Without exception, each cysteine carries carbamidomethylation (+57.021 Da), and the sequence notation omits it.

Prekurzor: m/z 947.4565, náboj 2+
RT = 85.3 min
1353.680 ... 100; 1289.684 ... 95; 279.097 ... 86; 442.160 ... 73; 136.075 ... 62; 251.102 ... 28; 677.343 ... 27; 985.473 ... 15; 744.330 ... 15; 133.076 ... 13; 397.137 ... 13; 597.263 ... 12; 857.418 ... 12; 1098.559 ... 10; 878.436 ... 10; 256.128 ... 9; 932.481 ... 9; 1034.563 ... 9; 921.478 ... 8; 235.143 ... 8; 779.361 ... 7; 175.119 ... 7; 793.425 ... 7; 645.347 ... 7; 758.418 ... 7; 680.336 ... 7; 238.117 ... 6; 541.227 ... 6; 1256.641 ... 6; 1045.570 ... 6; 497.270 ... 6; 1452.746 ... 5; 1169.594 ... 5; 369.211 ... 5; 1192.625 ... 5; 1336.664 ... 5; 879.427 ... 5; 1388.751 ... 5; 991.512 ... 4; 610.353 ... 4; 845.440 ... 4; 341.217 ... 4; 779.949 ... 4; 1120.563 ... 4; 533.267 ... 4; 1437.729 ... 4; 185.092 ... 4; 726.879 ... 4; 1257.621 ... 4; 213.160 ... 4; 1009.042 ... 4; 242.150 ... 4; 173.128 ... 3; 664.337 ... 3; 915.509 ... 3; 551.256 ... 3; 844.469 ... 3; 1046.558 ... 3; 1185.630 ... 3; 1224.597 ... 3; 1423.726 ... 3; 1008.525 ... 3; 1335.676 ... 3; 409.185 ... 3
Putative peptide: DYYVPSALQLFSTSM[Oxidation]R
Match confidence: confident, 99%
PTMs: oxidation on M15; Formula: C85H128N20O27S; Theoretical neutral mass: 1892.8979 Da; Precursor error: +0.3 ppm; Explained intensity: 80%; Cleavages seen: 11 of 15; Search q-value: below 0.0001
Interpreted peaks:
1353.680 ... 100 = y12; 1289.684 ... 95 = y12-CH4SO; 279.097 ... 86 = b2; 442.160 ... 73 = b3; 136.075 ... 62 = imm Y; 251.102 ... 28 = a2; 677.343 ... 27 = y12++; 985.473 ... 15 = y8; 744.330 ... 15 = y6; 133.076 ... 13 = n/a; 397.137 ... 13 = n/a; 597.263 ... 12 = y5; 857.418 ... 12 = y7; 1098.559 ... 10 = y9; 878.436 ... 10 = n/a; 256.128 ... 9 = internal-PSA; 932.481 ... 9 = n/a; 1034.563 ... 9 = y9-CH4SO; 921.478 ... 8 = y8-CH4SO; 235.143 ... 8 = n/a; 779.361 ... 7 = n/a; 175.119 ... 7 = y1; 793.425 ... 7 = n/a; 645.347 ... 7 = y12-CH4SO++; 758.418 ... 7 = n/a; 680.336 ... 7 = y6-CH4SO; 238.117 ... 6 = internal-PSA-H2O; 541.227 ... 6 = b4; 1256.641 ... 6 = n/a; 1045.570 ... 6 = n/a; 497.270 ... 6 = internal-PSALQ; 1452.746 ... 5 = y13; 1169.594 ... 5 = y10; 369.211 ... 5 = internal-PSAL; 1192.625 ... 5 = y11-CH4SO; 1336.664 ... 5 = y12-NH3; 879.427 ... 5 = n/a; 1388.751 ... 5 = y13-CH4SO; 991.512 ... 4 = n/a; 610.353 ... 4 = internal-PSALQL; 845.440 ... 4 = n/a; 341.217 ... 4 = n/a; 779.949 ... 4 = n/a; 1120.563 ... 4 = n/a; 533.267 ... 4 = y5-CH4SO; 1437.729 ... 4 = n/a; 185.092 ... 4 = internal-PS; 726.879 ... 4 = y13++; 1257.621 ... 4 = n/a; 213.160 ... 4 = n/a; 1009.042 ... 4 = n/a; 242.150 ... 4 = internal-LQ; 173.128 ... 3 = n/a; 664.337 ... 3 = n/a; 915.509 ... 3 = n/a; 551.256 ... 3 = n/a; 844.469 ... 3 = n/a; 1046.558 ... 3 = n/a; 1185.630 ... 3 = n/a; 1224.597 ... 3 = n/a; 1423.726 ... 3 = n/a; 1008.525 ... 3 = n/a; 1335.676 ... 3 = y12-H2O; 409.185 ... 3 = y3

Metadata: The sample analysed here came from Nasonia vitripennis. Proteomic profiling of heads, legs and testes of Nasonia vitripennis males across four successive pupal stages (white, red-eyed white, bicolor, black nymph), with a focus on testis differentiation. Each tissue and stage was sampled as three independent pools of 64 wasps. Protein cleavage by trypsin. Instrument = Q Exactive HF.